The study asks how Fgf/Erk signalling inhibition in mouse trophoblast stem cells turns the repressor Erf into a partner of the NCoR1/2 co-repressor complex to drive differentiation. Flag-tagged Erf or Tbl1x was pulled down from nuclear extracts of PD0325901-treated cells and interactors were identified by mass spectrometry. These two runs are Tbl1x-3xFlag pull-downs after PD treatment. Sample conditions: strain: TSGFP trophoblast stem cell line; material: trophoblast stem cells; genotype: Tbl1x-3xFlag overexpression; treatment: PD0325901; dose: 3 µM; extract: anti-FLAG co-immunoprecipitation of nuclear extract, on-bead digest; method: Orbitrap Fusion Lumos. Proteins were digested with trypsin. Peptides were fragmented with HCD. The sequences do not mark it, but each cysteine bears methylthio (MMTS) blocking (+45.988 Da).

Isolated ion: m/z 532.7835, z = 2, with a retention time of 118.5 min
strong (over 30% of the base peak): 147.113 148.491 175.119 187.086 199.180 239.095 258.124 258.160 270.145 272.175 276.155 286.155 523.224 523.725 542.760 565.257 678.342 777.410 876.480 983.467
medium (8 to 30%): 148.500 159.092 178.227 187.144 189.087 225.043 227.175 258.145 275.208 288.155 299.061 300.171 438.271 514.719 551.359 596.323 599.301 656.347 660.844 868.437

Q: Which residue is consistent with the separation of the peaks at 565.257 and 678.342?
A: The gap comes to 113.085. The residue that fits is leucine or isoleucine (L/I), residue mass 113.084.

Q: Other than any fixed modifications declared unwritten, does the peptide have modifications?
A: No reportable modification.

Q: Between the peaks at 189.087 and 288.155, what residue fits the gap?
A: The distance between the peaks is 99.068, which fits the residue mass of valine (V), 99.068.

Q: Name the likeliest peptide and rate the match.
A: {"STVVLQCLR": "secure, 99%"}

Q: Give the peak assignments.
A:
  777.410 y6
  678.342 y5
  270.145 b3-18
  876.480 y7
  175.119 y1
  565.257 y4
  189.087 b2
  288.155 b3

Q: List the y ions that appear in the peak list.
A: y1, y4, y5, y6 and y7.

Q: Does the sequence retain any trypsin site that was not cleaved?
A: None.

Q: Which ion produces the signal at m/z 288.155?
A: Ion b3 is the peak at m/z 288.155: the first 3 residues (STV), charge 1+.